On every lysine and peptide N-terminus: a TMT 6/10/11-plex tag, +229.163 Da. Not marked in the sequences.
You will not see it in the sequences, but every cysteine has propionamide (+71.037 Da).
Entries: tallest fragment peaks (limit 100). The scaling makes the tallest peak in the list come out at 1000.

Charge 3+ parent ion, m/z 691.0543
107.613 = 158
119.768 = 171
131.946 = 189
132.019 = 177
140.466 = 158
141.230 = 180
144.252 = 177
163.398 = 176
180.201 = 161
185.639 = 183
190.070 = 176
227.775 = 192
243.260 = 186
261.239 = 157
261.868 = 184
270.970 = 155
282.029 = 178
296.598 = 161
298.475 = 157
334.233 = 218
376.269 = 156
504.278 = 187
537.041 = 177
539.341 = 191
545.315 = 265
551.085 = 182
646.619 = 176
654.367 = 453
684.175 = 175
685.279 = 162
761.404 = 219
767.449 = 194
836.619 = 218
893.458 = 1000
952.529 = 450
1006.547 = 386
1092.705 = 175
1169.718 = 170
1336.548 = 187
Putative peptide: DSIFSNLIGQLDYK - almost certain
Molecular formula: C89[13C]8H153N19[15N]2O28
Theoretical neutral mass: 2070.1403 Da
Precursor error: +0.4 ppm
Matched intensity: 37%
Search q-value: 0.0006
Observed mass: 2070.141 Da
Annotation: 539.341 is y2, 654.367 is y3, 767.449 is y4, 952.529 is y6, 545.315 is b3, 893.458 is b6, 1006.547 is b7, 761.404 is b5-H2O

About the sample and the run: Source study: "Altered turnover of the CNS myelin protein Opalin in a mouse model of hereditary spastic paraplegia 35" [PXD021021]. Organism(s): Mus musculus. Proteins were proteolysed with trypsin. Spectra from LTQ Orbitrap Velos. These are deconvoluted peaks, so an ion of higher charge, the precursor included, can appear at its 1+ m/z.